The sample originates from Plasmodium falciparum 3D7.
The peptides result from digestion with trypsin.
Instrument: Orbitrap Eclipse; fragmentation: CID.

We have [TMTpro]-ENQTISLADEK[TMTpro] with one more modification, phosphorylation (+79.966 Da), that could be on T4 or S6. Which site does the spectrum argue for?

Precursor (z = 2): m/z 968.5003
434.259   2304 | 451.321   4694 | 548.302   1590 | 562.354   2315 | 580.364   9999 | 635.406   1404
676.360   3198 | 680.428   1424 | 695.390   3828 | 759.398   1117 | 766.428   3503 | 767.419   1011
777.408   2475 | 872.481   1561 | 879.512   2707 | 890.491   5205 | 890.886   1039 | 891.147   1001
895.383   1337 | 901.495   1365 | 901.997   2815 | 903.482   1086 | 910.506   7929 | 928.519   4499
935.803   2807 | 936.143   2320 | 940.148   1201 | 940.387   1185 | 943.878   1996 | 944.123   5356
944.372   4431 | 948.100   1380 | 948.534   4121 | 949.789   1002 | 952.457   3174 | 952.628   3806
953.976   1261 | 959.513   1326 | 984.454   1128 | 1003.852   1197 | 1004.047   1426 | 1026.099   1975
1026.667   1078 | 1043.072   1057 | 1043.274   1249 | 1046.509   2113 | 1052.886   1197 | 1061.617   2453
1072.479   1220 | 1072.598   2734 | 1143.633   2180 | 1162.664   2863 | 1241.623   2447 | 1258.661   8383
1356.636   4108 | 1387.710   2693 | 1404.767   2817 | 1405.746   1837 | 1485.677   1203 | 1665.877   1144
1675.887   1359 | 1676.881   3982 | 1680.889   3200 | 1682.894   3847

The modification must be on S6, not on T4, to fit b4 at 777.408, b5 at 890.491 and y6 at 1046.509. The site turns out to be S6: [TMTpro]-ENQTIS[Phospho]LADEK[TMTpro].

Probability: 99%
Assignments:
451.321,y1
580.364,y2
695.390,y3
766.428,y4
879.512,y5
1046.509,y6
434.259,b1
548.302,b2
676.360,b3
777.408,b4
890.491,b5
1241.623,b8
1356.636,b9
1485.677,b10
562.354,y2-H2O
948.534,y6-H3PO4
1061.617,y7-H3PO4
1162.664,y8-H3PO4
1404.767,y10-H3PO4
759.398,b4-H2O
872.481,b5-H2O
1072.598,b7-H3PO4
1143.633,b8-H3PO4
1258.661,b9-H3PO4
1387.710,b10-H3PO4